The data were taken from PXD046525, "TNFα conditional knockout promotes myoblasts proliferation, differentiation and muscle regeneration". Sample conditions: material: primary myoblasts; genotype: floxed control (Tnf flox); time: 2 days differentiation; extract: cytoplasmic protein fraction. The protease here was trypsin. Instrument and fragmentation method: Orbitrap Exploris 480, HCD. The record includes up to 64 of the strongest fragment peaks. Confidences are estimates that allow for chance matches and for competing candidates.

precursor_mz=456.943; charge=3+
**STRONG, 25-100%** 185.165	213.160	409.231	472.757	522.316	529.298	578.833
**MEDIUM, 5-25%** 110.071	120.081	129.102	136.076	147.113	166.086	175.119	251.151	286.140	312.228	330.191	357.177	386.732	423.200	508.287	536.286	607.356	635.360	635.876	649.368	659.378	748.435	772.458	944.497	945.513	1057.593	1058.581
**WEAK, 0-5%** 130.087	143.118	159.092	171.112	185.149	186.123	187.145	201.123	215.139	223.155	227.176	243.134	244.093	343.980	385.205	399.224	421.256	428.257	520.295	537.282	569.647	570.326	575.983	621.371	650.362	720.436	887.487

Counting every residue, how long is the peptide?
12 residues long.

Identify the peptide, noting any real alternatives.
  VLVLGDLHIPHR (near certain, 99%)

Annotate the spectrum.
| m/z | ion |
|---|---|
| 175.119 | y1 +R |
| 409.231 | y3 +PH |
| 522.316 | y4 +I |
| 659.378 | y5 +H |
| 330.191 | y5^2 |
| 772.458 | y6 +L |
| 386.732 | y6^2 |
| 887.487 | y7 +D |
| 472.757 | y8^2 +G |
| 1057.593 | y9 +L |
| 529.298 | y9^2 |
| 578.833 | y10^2 +V |
| 213.160 | b2 +VL |
| 312.228 | b3 +V |
| 520.295 | y9-H2O^2 |
| 570.326 | y10-NH3^2 |
| 185.165 | a2 |
| 143.118 | LG-CO internal |
| 171.112 | LG internal |
| 223.155 | LH-CO internal |
| 251.151 | LH internal |
| 286.140 | LGD internal |
| 399.224 | LGDL internal |
| 423.200 | GDLH internal |
| 110.071 | immonium H |